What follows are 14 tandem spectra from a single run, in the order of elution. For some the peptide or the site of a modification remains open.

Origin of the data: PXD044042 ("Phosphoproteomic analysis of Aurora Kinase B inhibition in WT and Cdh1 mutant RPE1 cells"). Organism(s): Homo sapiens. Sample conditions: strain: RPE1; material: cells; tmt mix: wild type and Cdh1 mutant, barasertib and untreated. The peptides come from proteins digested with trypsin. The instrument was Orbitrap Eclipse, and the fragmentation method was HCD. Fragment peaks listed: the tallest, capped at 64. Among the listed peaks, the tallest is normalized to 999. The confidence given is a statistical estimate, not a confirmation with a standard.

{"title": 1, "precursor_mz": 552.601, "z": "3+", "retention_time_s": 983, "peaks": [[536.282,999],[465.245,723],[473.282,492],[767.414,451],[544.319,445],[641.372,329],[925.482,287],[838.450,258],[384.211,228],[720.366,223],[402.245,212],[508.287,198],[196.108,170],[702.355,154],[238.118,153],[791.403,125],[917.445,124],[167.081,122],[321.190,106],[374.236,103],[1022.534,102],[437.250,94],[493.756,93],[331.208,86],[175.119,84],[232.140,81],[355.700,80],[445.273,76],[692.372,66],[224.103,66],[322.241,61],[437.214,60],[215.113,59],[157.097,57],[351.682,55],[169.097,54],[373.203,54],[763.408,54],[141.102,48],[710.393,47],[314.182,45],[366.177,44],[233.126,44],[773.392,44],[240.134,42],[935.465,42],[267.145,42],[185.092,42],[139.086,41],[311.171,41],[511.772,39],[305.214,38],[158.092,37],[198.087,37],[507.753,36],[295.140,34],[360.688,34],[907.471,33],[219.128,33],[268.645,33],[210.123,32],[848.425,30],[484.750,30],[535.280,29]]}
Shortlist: {"[+304.2071]-C[+57.0215]APSAGS[+79.9663]PAAAVGR": "99%"}
Matched intensity: 82%; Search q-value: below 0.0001; Protein match: 7SK snRNA methylphosphate capping enzyme (MEPCE, Q7L2J0)
Peak identities:
141.102,int. AP-CO
157.097,int. VG
158.092,y1-NH3
167.081,int. PS-H2O
169.097,int. AP
175.119,y1
185.092,int. PS
215.113,y2-NH3
232.140,y2
240.134,int. PAA
305.214,cleaved tag
311.171,int. PAAA
314.182,y3-NH3
321.190,y7(2+)
331.208,y3
355.700,y8-H3PO4(2+)
384.211,y9-H3PO4(2+)
402.245,y4
437.250,a1
465.245,b1
473.282,y5
508.287,a2
511.772,y12-H3PO4(2+)
536.282,b2
544.319,y6
641.372,y7
692.372,a4
702.355,b4-H2O
710.393,y8-H3PO4
720.366,b4
763.408,a5
767.414,y9-H3PO4
773.392,b5-H2O
791.403,b5
838.450,y10-H3PO4
848.425,b6
917.445,b7-H3PO4
925.482,y11-H3PO4
1022.534,y12-H3PO4

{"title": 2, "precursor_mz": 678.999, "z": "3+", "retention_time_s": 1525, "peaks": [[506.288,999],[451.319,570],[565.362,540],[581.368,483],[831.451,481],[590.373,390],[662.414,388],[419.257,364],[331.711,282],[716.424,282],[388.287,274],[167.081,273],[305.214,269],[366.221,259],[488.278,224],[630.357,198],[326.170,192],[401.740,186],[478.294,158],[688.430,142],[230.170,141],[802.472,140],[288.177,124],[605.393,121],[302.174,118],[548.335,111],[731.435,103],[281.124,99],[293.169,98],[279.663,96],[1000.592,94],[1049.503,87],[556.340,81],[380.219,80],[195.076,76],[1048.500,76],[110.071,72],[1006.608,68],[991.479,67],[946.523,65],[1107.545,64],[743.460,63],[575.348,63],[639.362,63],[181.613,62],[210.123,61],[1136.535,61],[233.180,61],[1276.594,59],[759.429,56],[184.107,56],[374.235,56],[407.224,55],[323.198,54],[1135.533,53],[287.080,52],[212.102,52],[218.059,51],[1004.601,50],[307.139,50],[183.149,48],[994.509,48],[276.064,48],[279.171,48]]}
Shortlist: {"[+304.2071]-NSPLDC[+57.0215]GSAS[+79.9663]PNK[+304.2071]": "99%"}
Matched intensity: 64%; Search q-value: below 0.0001; Protein match: Ankyrin repeat domain-containing protein 17 (ANKRD17, O75179)
Peak identities:
184.107,int. PN-CO
212.102,int. PN
218.059,int. C[+57.0215]G
276.064,int. DC[+57.0215]
305.214,cleaved tag
323.198,y3-NH3(2+)
326.170,int. PLD
331.711,y3(2+)
366.221,y4-H3PO4(2+)
401.740,y5-H3PO4(2+)
419.257,b1
451.319,y1
478.294,a2
488.278,b2-H2O
506.288,b2
548.335,y2-NH3
565.362,y2
575.348,a3
662.414,y3
688.430,a4
716.424,b4
731.435,y4-H3PO4
802.472,y5-H3PO4
831.451,b5
946.523,y7-H3PO4
991.479,b6
1048.500,b7
1049.503,b7+i
1107.545,a8
1135.533,b8
1136.535,b8+i

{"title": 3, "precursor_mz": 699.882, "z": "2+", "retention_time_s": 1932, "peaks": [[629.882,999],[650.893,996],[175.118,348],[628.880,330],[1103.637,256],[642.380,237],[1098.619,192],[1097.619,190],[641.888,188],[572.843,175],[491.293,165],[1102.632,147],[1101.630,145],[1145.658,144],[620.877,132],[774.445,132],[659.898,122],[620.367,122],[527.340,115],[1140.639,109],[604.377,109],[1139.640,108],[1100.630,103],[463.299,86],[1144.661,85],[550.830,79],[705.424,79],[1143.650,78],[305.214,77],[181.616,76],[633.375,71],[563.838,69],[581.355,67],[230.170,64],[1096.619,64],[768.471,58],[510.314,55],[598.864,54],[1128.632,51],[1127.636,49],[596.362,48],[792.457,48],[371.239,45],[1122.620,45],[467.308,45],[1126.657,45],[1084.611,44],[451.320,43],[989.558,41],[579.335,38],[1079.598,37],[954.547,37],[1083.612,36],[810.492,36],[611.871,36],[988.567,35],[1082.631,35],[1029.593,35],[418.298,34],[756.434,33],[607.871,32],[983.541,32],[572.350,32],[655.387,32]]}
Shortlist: {"[+304.2071]-WLTS[+79.9663]PVRR": "99%"}
Matched intensity: 30%; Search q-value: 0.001
Peak identities:
175.118,y1
305.214,cleaved tag
463.299,a1
491.293,b1
510.314,y4-NH3
527.340,y4
563.838,b7-H3PO4(2+)
596.362,y5-H3PO4
604.377,b2
650.893,p-H3PO4(2+)
705.424,b3
774.445,b4-H3PO4
810.492,y7-H3PO4

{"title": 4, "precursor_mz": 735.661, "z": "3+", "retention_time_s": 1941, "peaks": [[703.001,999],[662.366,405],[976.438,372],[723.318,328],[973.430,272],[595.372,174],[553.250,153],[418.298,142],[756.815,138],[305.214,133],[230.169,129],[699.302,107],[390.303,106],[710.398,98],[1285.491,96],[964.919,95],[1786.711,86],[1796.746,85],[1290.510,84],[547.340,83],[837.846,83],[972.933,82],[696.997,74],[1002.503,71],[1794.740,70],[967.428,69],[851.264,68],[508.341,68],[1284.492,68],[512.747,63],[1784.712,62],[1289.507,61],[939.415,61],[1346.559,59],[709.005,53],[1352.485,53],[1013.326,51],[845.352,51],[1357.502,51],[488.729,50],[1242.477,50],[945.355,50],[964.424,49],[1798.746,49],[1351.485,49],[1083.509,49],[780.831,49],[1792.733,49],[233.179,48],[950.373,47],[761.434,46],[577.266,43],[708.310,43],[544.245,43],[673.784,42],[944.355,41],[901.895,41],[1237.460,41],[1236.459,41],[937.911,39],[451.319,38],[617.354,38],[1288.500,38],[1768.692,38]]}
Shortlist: {"[+304.2071]-LEDPC[+57.0215]PPS[+79.9663]FC[+57.0215]S[+79.9663]K[+304.2071]": "90%"}
Matched intensity: 36%; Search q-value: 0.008; Protein match: Neurogenic locus notch homolog protein 4 (NOTCH4, Q99466)
Peak identities:
305.214,cleaved tag
390.303,a1
418.298,b1
451.319,y1
547.340,b2
662.366,b3
703.001,p-H3PO4(3+)
723.318,y9-H3PO4(2+)
780.831,y10-H3PO4(2+)
845.352,y11-H3PO4(2+)

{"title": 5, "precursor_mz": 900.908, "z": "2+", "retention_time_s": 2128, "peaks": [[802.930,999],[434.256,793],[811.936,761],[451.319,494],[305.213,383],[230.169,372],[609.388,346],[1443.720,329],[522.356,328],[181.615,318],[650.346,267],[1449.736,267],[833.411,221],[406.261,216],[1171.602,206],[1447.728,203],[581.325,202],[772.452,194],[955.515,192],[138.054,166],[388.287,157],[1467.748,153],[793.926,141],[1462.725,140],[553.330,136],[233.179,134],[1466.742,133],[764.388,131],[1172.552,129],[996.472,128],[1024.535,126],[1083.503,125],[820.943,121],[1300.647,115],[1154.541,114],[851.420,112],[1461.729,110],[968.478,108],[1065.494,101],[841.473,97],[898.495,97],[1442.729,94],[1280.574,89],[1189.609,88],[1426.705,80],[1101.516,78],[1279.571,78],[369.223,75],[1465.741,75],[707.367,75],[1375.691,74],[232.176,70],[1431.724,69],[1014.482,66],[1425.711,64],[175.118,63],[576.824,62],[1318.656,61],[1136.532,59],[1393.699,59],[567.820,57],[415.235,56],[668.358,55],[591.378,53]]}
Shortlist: {"[+304.2071]-EFS[+79.9663]GGS[+79.9663]YSAK[+304.2071]": "70%", "[+304.2071]-EFS[+79.9663]GGSYS[+79.9663]AK[+304.2071]": "30%"}
Localization is not certain.
Protein match: Serine/threonine-protein kinase MRCK alpha (CDC42BPA, Q5VT25)
Peak identities (best match):
305.213,cleaved tag
406.261,a1
434.256,b1
451.319,y1
522.356,y2
553.330,a2
581.325,b2
591.378,y3-H2O
609.388,y3
650.346,b3-H3PO4
707.367,b4-H3PO4
764.388,b5-H3PO4
772.452,y4
841.473,y5-H3PO4
898.495,y6-H3PO4
955.515,y7-H3PO4
996.472,y6

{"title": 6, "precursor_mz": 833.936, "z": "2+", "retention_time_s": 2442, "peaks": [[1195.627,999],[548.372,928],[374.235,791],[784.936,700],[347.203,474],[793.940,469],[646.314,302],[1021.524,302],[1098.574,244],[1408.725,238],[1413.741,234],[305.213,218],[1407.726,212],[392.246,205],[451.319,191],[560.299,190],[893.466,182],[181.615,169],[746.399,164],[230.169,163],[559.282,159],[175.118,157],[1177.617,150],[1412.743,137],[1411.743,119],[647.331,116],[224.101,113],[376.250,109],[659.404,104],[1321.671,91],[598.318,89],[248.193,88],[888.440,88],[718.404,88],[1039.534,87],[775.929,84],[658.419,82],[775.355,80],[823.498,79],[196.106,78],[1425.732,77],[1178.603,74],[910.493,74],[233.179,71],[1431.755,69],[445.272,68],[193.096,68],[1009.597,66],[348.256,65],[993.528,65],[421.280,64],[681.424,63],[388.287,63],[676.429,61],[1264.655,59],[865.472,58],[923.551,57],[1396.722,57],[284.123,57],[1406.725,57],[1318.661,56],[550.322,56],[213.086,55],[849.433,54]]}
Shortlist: {"[+304.2071]-AS[+79.9663]DSVFQPK[+304.2071]": "98%"}
Matched intensity: 29%; Protein match: Protein prune homolog 2 (PRUNE2, Q8WUY3)
Peak identities:
305.213,cleaved tag
348.256,a1
376.250,b1
445.272,b2-H3PO4
451.319,y1
548.372,y2
560.299,b3-H3PO4
646.314,y8(2+)
647.331,b4-H3PO4
658.419,y3-H2O
659.404,y3-NH3
676.429,y3
746.399,b5-H3PO4
823.498,y4
893.466,b6-H3PO4
1009.597,y6
1021.524,b7-H3PO4

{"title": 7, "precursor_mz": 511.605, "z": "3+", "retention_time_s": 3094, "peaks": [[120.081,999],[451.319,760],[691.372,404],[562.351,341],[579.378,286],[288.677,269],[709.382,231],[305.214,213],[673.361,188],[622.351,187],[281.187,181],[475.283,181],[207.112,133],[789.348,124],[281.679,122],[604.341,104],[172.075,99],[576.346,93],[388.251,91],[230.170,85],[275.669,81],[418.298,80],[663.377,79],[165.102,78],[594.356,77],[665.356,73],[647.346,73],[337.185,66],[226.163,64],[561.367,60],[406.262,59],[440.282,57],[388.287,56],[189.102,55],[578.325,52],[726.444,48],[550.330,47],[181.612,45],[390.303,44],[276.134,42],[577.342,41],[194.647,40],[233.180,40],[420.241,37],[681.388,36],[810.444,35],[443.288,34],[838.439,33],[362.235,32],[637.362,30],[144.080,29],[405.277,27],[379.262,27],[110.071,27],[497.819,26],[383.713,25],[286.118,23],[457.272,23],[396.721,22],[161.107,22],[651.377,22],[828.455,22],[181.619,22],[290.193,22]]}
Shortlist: {"[+304.2071]-TS[+79.9663]FSFQK[+304.2071]": "85%", "something else": "15%"}
Matched intensity: 53%; Protein match: Target of rapamycin complex 2 subunit MAPKAP1 (MAPKAP1, Q9BPZ7)
Peak identities:
120.081,Imm-F
226.163,y1(2+)
276.134,int. FQ
281.679,y2-NH3(2+)
290.193,y2(2+)
305.214,cleaved tag
406.262,b1
451.319,y1
475.283,b2-H3PO4
561.367,y2-H2O
562.351,y2-NH3
579.378,y2
622.351,b3-H3PO4
709.382,b4-H3PO4
726.444,y3
789.348,b4-H2O

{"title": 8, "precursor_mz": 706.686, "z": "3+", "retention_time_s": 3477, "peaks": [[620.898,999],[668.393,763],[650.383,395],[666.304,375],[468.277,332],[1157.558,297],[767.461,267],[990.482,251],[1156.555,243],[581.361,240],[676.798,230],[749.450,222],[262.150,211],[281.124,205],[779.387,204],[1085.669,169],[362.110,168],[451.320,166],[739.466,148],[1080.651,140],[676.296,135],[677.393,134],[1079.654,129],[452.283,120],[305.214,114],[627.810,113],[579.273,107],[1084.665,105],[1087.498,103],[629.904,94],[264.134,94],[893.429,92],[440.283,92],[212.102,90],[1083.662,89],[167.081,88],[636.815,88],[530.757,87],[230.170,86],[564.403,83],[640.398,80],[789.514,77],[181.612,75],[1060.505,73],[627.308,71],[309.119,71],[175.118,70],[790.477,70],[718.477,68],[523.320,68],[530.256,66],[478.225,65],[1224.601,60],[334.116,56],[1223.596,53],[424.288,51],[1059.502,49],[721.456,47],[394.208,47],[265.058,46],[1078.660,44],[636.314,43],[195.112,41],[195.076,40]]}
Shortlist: {"[+304.2071]-YLSVPPS[+79.9663]PNISTSESR": "99%"}
Matched intensity: 56%; Protein match: Death-inducer obliterator 1 (DIDO1, Q9BTC0)
Peak identities:
175.118,y1
195.112,int. PP
212.102,int. PN
262.150,y2
265.058,int. PS[+79.9663]
305.214,cleaved tag
362.110,int. PPS[+79.9663]
440.283,a1
468.277,b1
478.225,y4
530.256,y10-H3PO4(2+)
530.757,y10-H3PO4(2+)+i
579.273,y5
581.361,b2
627.308,y12-H3PO4(2+)
640.398,a3
650.383,b3-H2O
666.304,y6
668.393,b3
676.296,y12(2+)
739.466,a4
749.450,b4-H2O
767.461,b4
779.387,y7
893.429,y8
990.482,y9
1059.502,y10-H3PO4
1156.555,y11-H3PO4
1157.558,y11-H3PO4+i

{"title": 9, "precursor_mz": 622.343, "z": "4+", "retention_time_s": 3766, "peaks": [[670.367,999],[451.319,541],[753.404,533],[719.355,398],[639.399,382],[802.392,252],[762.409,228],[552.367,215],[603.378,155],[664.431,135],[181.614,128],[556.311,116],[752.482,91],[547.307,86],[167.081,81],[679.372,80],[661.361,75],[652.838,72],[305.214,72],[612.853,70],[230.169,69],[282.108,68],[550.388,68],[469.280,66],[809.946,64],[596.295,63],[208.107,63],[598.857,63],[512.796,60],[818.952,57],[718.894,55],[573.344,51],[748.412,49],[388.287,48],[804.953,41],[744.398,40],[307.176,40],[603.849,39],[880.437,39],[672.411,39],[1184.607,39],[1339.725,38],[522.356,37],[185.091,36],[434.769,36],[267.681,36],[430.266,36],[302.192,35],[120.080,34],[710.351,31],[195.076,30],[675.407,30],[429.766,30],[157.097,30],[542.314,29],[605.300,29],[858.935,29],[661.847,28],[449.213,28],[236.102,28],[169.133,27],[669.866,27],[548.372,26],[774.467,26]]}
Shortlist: {"[+304.2071]-GGPRPVS[+79.9663]SSIDPSLLSTK[+304.2071]": "95%"}
Matched intensity: 63%; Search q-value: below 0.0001; Protein match: Neuron navigator 1 (NAV1, Q8NEY1)
Peak identities:
157.097,int. PS-CO
167.081,int. PS-H2O
185.091,int. PS
267.681,y2-H2O(2+)
305.214,cleaved tag
434.769,b6(2+)
451.319,y1
469.280,b7-H3PO4(2+)
512.796,b8-H3PO4(2+)
552.367,y2
556.311,b9-H3PO4(2+)
596.295,b9-H2O(2+)
605.300,b9(2+)
612.853,b10-H3PO4(2+)
639.399,y3
652.838,b10-H2O(2+)
661.847,b10(2+)
670.367,b11-H3PO4(2+)
672.411,b4
710.351,b11-H2O(2+)
718.894,b12-H3PO4(2+)
719.355,b11(2+)
752.482,y4
762.409,b13-H3PO4(2+)
802.392,b13-H2O(2+)
818.952,b14-H3PO4(2+)
858.935,b14-H2O(2+)
1339.725,b11-H3PO4

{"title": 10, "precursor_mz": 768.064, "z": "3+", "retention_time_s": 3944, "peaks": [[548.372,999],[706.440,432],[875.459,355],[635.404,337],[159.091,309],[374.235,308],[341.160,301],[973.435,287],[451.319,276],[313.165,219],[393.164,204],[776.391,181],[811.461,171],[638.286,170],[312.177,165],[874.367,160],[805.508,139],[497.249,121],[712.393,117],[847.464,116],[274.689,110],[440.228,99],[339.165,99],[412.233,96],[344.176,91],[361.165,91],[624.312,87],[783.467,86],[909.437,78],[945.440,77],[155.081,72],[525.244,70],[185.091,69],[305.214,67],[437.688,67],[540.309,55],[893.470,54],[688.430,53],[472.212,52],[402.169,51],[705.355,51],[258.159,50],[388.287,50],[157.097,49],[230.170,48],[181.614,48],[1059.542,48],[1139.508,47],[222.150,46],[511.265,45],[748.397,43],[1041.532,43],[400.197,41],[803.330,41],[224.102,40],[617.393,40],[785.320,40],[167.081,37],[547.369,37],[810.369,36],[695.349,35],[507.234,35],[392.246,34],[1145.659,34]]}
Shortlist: {"[+304.2071]-S[+79.9663]PSM[+15.9949]AVPSPGWVASPK[+304.2071]": "99%"}
Matched intensity: 68%; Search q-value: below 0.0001; Protein match: B-cell CLL/lymphoma 9-like protein (BCL9L, Q86UU0)
Peak identities:
155.081,int. PG
157.097,int. PS-CO
159.091,Imm-W
167.081,int. PS-H2O
185.091,int. PS
274.689,y2(2+)
305.214,cleaved tag
339.165,int. PSPG
341.160,int. PGW
440.228,int. PGWV
451.319,y1
472.212,b1
511.265,int. PGWVA
525.244,int. PSPGW
548.372,y2
617.393,y3-H2O
624.312,int. PSPGWV
635.404,y3
638.286,b3-H2O
688.430,y4-H2O
705.355,b4-H3PO4
706.440,y4
776.391,b5-H3PO4
785.320,b4-H2O
803.330,b4
805.508,y5
810.369,b5-CH4SO
874.367,b5
875.459,b6-H3PO4
909.437,b6-CH4SO
945.440,a6
973.435,b6
1059.542,b8-H3PO4
1139.508,b8-H2O
1145.659,y8

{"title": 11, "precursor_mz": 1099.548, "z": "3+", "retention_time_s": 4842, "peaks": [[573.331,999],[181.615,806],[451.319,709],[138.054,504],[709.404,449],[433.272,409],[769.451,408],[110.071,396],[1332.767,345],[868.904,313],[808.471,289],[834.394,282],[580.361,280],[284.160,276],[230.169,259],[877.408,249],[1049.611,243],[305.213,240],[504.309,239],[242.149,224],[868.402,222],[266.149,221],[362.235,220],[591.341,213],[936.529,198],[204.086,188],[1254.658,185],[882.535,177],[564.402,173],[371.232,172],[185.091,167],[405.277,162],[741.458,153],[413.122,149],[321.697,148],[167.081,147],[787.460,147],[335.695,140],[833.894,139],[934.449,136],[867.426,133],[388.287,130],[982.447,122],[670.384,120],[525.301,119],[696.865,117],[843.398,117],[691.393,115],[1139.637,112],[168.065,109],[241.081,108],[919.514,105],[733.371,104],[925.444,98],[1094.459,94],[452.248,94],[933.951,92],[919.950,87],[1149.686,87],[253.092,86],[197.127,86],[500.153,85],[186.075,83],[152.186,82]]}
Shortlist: {"[+304.2071]-GAAS[+79.9663]PVLQEDHC[+57.0215]DSLPSVLQVEEK[+304.2071]": "99%"}
Matched intensity: 62%; Protein match: Junction-mediating and -regulatory protein (JMY, Q8N9B5)
Peak identities:
110.071,Imm-H
167.081,int. PS-H2O
185.091,int. PS
197.127,int. PV
242.149,int. LQ
253.092,int. DH
266.149,int. PSV-H2O
284.160,int. PSV
305.213,cleaved tag
362.235,b1
405.277,a2
413.122,int. DHC[+57.0215]
433.272,b2
451.319,y1
500.153,int. HC[+57.0215]DS
504.309,b3
525.301,int. PSVLQ
573.331,b4-H3PO4
580.361,y2
670.384,b5-H3PO4
691.393,y3-H2O
709.404,y3
769.451,b6-H3PO4
808.471,y4
833.894,b13-H3PO4(2+)
867.426,b6
877.408,b14-H3PO4(2+)
882.535,b7-H3PO4
933.951,b15-H3PO4(2+)
934.449,b15-H3PO4(2+)+i
936.529,y5
1049.611,y6
1139.637,b9-H3PO4
1254.658,b10-H3PO4
1332.767,y9

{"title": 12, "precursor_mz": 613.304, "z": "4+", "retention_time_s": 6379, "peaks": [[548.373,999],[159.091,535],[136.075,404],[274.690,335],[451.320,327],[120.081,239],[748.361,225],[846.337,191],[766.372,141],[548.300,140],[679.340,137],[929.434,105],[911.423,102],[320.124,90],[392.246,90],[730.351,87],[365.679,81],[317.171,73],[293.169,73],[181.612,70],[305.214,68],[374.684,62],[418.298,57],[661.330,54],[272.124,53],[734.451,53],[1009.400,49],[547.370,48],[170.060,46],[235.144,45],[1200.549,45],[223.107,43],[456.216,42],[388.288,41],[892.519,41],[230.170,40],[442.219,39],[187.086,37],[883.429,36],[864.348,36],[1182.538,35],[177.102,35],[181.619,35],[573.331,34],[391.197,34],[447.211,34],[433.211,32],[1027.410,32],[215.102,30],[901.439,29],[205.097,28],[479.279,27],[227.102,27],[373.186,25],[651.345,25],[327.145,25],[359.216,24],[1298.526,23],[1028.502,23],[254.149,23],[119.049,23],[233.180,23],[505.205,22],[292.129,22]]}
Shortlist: {"[+304.2071]-SSS[+79.9663]MSYVDGFIGTWPK[+304.2071]": "95%"}
Matched intensity: 72%; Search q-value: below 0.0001; Protein match: Calmodulin-regulated spectrin-associated protein 2 (CAMSAP2, Q08AD1)
Peak identities:
120.081,Imm-F
136.075,Imm-Y
159.091,Imm-W
177.102,int. GF-CO
205.097,int. GF
215.102,int. VD
272.124,int. VDG
274.690,y2(2+)
305.214,cleaved tag
320.124,int. DGF
359.216,y3-NH3(2+)
392.246,b1
433.211,int. DGFI
451.320,y1
479.279,b2
548.300,b3-H3PO4
548.373,y2
679.340,b4-H3PO4
734.451,y3
766.372,b5-H3PO4
846.337,b5-H2O
864.348,b5
892.519,y5
929.434,b6-H3PO4
1009.400,b6-H2O
1027.410,b6
1028.502,b7-H3PO4
1200.549,b9-H3PO4
1298.526,b9

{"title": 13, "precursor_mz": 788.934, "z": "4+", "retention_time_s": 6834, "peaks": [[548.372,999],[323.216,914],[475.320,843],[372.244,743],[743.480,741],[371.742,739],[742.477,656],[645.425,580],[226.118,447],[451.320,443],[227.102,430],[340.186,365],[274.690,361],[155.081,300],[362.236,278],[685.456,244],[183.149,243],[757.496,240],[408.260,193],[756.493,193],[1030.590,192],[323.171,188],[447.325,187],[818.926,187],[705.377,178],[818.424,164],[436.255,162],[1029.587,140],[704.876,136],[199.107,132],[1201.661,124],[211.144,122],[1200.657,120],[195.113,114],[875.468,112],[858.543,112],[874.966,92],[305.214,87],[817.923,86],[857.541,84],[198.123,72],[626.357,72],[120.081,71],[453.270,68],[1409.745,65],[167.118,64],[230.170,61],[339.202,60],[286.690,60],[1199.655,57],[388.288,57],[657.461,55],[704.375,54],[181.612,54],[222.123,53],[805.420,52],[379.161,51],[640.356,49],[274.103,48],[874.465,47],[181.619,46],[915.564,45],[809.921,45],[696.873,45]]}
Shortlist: {"[+304.2071]-GIPLATGDTS[+79.9663]PEPELLPGAPLPPPK[+304.2071]": "75%", "[+304.2071]-GIPLATGDT[+79.9663]SPEPELLPGAPLPPPK[+304.2071]": "15%"}
Localization is not certain.
Protein match: Eukaryotic translation initiation factor 3 subunit G (EIF3G, O75821)
Peak identities (best match):
155.081,int. PG
167.118,int. PP-CO
183.149,int. IP-CO
195.113,int. PP
199.107,int. PE-CO
211.144,int. IP
226.118,int. PGA
227.102,int. PE
274.103,int. TGD
274.690,y2(2+)
305.214,cleaved tag
323.171,int. PGAP
323.216,y3(2+)
339.202,int. LPGA
340.186,int. PEL
362.236,b1
371.742,y4(2+)
436.255,int. PGAPL
447.325,a2
451.320,y1
453.270,int. PELL
475.320,b2
548.372,y2
645.425,y3
657.461,a4
685.456,b4
742.477,y4
756.493,b5
857.541,b6
1029.587,b8
1199.655,b10-H3PO4

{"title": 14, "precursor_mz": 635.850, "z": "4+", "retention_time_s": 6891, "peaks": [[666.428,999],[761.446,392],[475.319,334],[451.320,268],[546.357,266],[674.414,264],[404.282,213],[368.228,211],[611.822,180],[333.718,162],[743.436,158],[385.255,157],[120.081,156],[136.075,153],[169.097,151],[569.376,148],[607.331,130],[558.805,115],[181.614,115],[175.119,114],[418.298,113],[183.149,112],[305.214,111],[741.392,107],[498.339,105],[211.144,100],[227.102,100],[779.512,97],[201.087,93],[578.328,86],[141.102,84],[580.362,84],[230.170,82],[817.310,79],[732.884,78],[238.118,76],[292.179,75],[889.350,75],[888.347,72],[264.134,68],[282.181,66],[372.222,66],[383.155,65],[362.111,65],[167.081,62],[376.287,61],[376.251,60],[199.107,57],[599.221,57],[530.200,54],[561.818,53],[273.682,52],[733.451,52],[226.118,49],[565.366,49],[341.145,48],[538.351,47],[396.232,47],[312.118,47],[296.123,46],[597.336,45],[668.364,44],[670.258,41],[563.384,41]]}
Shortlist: {"[+304.2071]-VAAQSPPS[+79.9663]PASAEALLPALPLR": "75%", "[+304.2071]-VAAQSPPSPAS[+79.9663]AEALLPALPLR": "15%", "[+304.2071]-VAAQS[+79.9663]PPSPASAEALLPALPLR": "10%"}
Localization is not certain.
Protein match: Centrosomal protein of 170 kDa protein B (CEP170B, Q9Y4F5)
Peak identities (best match):
141.102,int. PA-CO
169.097,int. PA
175.119,y1
183.149,int. LP-CO
201.087,int. AE
211.144,int. LP
282.181,int. LPA
305.214,cleaved tag
333.718,y6(2+)
362.111,int. PPS[+79.9663]
368.228,y3-NH3
376.287,a1
385.255,y3
404.282,b1
475.319,b2
498.339,y4
530.200,int. PPS[+79.9663]PA
546.357,b3
569.376,y5
666.428,y6
674.414,b4
733.451,a5
743.436,b5-H2O
761.446,b5
779.512,y7